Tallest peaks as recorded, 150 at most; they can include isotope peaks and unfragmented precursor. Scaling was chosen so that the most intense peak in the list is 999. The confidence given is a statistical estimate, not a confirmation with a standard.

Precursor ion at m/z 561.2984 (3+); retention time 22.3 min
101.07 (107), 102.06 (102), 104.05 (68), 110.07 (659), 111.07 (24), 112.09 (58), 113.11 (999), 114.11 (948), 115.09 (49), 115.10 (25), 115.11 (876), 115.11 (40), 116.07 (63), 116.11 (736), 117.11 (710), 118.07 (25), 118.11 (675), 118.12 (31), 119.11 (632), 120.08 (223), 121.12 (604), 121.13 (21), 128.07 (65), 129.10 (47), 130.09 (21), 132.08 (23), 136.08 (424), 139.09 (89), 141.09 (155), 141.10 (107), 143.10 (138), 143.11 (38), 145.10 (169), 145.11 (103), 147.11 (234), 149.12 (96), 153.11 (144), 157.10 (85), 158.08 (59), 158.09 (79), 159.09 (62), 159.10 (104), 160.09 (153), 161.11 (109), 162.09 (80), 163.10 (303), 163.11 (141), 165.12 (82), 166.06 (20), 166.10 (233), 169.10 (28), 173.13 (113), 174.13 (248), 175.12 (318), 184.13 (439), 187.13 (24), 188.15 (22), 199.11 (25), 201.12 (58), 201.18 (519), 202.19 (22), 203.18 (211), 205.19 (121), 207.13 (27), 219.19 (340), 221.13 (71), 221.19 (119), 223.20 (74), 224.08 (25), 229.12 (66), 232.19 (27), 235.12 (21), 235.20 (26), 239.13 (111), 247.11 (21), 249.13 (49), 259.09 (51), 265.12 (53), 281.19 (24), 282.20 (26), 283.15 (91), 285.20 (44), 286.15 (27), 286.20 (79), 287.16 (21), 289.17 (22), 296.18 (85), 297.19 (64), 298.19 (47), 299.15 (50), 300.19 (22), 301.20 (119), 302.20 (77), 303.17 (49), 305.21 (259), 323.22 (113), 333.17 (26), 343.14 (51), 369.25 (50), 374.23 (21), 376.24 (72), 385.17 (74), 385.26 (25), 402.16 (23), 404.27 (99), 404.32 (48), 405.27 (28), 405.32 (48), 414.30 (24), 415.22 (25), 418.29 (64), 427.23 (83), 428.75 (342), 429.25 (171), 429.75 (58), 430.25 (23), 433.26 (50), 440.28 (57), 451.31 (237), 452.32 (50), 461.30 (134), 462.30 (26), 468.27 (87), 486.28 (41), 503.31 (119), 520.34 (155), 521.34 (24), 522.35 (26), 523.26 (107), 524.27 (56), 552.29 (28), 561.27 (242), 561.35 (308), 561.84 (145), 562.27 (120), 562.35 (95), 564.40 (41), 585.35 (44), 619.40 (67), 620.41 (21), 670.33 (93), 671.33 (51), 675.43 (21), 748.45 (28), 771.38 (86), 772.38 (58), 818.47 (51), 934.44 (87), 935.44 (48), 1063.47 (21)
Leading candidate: SK[iTRAQ8plex]VEYTFGYQR
Assignment confidence: very likely
PTMs: an iTRAQ 8-plex tag on K2
Theoretical neutral mass: 1680.8778 Da
Precursor mass error: -2.6 ppm
Share of listed intensity explained: 43%
Backbone bonds with an ion: 8 of 10
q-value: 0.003
Order not shown by the fragments: S1-K2, G8-Y9
Explained peaks:
101.07 → imm(Q)
102.06 → imm(E)
112.09 → imm(R-NH3)
113.11 → tag reporter
114.11 → tag reporter
115.11 → tag reporter
115.11 → tag reporter
116.11 → tag reporter
117.11 → tag reporter
118.11 → tag reporter
118.12 → tag reporter
119.11 → tag reporter
121.12 → tag reporter
136.08 → imm(Y)
158.09 → y1-NH3
175.12 → y1
286.15 → y2-NH3
303.17 → y2
503.31 → b2-NH3
520.34 → b2
521.34 → b2 isotope
523.26 → y4
524.27 → y4 isotope
619.40 → b3
620.41 → b3 isotope
670.33 → y5
671.33 → y5 isotope
748.45 → b4
771.38 → y6
772.38 → y6 isotope
934.44 → y7
935.44 → y7 isotope
1063.47 → y8

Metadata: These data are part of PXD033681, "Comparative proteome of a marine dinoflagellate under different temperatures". The sample was obtained from Prorocentrum donghaiense. The study asks how temperature changes the proteome of the marine dinoflagellate Prorocentrum donghaiense. Cultures were acclimated semi-continuously at 19, 22, 25 and 28 °C, and two biological replicates per temperature were combined in one iTRAQ 8-plex set that was fractionated before LC-MS/MS. The sample: material: cells; medium: K medium in filtered seawater (30 psu); itraq mix: 19, 22, 25 and 28 °C, two biological replicates each. The proteins had been digested by trypsin. Fragment spectra were generated by HCD and measured on Q Exactive.